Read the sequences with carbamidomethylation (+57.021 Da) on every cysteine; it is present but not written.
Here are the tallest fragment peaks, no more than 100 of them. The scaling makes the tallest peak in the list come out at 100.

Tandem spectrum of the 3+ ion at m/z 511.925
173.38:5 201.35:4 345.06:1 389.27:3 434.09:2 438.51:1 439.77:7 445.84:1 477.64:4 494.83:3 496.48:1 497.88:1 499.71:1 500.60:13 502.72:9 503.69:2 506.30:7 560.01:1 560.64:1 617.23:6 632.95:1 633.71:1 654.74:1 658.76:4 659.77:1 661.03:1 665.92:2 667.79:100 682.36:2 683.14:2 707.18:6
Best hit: SLTNDWEDHLAVK[+6.0201] 50%
Fragment assignments:
667.79  y11^2
502.72  y8^2
201.35  b2

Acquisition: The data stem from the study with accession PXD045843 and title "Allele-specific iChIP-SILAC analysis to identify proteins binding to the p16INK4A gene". In terms of species, the sample is from Homo sapiens. Sample details: strain: HCT116; material: cells; treatment: anti-FLAG immunoprecipitation (iChIP of p16INK4A locus). Digestion of the proteins employed trypsin. Instrument used: LTQ Orbitrap Velos. Fragmentation used: CID. MS2 resolution: low (0.5 m/z tolerance).